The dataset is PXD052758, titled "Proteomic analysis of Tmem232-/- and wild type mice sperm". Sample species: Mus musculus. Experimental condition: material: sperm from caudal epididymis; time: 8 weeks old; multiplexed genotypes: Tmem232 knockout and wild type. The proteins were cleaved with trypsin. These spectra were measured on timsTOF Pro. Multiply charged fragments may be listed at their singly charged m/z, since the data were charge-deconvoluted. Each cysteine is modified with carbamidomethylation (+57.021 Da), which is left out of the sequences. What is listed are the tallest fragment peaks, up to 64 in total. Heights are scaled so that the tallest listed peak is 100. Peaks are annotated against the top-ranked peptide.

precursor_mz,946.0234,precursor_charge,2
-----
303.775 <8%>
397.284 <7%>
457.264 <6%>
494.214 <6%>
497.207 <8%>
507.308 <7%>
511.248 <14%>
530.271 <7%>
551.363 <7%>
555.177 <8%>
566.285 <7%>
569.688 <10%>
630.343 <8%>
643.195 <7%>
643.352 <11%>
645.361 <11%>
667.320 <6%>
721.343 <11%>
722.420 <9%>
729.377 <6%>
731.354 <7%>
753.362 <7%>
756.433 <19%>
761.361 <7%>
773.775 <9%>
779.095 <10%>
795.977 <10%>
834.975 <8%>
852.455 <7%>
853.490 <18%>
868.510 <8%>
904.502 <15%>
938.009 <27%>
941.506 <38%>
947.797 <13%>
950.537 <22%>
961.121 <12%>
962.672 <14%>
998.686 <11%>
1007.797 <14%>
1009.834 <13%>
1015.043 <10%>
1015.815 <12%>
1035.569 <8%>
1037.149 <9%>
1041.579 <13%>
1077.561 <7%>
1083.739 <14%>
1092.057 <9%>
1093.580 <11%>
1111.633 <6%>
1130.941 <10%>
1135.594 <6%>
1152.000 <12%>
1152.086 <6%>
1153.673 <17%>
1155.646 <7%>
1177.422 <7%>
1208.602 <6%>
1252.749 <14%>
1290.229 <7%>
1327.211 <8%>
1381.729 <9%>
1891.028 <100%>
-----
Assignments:
b5	511.248
y5	530.271
y6	643.352
b7-17	721.343
y7	756.433
y15^2	795.977
y9	941.506
b9	950.537
b11	1135.594
y11	1153.673
y12	1252.749
ID: GENPLQVLVNAIINSGPR
Certainty: 0.90
Modifications: none | Chemical formula: C82H139N25O26 | Mass error: -0.0 ppm | Intensity explained: 22% | From protein: Small ribosomal subunit protein uS7 (Rps5, P97461) | Residues: 105-122 | Organism: Mus musculus | Observed mass: 1890.032 Da | Cleavage: one end was not made by the enzyme | Residues whose order the peaks leave open: G1-N3, P4-L5, L8-V9, N10-A11, N14-R18